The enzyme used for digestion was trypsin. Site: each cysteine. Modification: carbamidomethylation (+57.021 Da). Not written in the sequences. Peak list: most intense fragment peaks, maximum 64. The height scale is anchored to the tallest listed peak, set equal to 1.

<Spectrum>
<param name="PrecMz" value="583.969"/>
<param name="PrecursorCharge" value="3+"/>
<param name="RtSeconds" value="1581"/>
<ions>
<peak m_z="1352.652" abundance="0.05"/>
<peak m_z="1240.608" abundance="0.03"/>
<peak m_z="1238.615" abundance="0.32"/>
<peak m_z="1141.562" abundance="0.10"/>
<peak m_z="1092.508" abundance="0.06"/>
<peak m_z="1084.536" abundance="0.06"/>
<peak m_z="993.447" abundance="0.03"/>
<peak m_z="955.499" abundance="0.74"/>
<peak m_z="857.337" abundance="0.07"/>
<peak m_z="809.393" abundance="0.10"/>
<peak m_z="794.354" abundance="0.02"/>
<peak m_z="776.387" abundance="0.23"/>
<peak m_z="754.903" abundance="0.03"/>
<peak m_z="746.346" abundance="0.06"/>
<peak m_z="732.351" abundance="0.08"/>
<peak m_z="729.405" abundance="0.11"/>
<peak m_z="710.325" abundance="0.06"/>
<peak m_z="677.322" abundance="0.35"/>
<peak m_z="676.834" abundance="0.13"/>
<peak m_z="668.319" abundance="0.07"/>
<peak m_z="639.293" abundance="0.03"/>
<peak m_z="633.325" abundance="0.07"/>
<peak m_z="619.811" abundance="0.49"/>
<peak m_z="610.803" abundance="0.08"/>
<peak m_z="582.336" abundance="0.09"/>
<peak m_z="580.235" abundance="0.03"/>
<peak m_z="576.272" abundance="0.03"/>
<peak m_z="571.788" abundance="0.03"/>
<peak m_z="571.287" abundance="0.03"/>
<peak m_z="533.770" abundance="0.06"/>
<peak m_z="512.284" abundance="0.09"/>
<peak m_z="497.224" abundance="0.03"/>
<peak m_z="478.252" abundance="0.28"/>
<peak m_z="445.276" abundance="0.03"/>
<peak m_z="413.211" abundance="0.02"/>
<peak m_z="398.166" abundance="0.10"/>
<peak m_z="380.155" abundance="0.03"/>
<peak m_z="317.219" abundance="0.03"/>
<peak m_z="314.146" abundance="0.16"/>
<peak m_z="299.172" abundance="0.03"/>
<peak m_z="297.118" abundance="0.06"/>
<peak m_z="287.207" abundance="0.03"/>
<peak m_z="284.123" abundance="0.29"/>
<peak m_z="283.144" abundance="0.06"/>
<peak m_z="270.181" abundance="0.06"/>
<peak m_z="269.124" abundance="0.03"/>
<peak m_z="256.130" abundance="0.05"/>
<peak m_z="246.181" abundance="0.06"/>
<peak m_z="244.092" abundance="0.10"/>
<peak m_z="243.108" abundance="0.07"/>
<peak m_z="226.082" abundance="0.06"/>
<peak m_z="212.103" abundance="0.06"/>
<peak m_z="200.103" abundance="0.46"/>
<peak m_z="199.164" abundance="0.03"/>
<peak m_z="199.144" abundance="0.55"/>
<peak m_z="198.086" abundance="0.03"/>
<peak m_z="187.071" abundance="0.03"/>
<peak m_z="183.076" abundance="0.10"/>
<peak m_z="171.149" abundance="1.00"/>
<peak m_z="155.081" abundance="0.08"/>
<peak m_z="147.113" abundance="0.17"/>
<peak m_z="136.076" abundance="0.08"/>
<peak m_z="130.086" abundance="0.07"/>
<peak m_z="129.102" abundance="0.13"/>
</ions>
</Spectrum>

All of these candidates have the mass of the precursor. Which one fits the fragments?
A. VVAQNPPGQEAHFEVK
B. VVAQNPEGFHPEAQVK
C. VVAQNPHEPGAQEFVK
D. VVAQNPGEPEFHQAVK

Choice D, VVAQNPGEPEFHQAVK.

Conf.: secure
Assignments: 147.113 -> y1 +K, 246.181 -> y2 +V, 317.219 -> y3 +A, 445.276 -> y4 +Q, 582.336 -> y5 +H, 729.405 -> y6 +F, 955.499 -> y8 +PE, 478.252 -> y8++, 1084.536 -> y9 +E, 1141.562 -> y10 +G, 571.287 -> y10++, 1238.615 -> y11 +P, 619.811 -> y11++, 1352.652 -> y12 +N, 676.834 -> y12++, 776.387 -> y14++ +AQ, 199.144 -> b2 +VV, 270.181 -> b3 +A, 512.284 -> b5 +QN, 129.102 -> y1-H2O, 130.086 -> y1-NH3, 533.770 -> y9-H2O++, 610.803 -> y11-H2O++, 668.319 -> y12-NH3++, 732.351 -> y13-NH3++, 171.149 -> a2, 155.081 -> int PG, 187.071 -> int GE, 200.103 -> int AQ, 212.103 -> int NP, 243.108 -> int QN, 269.124 -> int NPG, 284.123 -> int PGE, 299.172 -> int VAQ, 314.146 -> int AQN, 398.166 -> int NPGE, 413.211 -> int VAQN, 639.293 -> int PEFHQ, 710.325 -> int PEFHQA, 571.788 -> y10++ 13C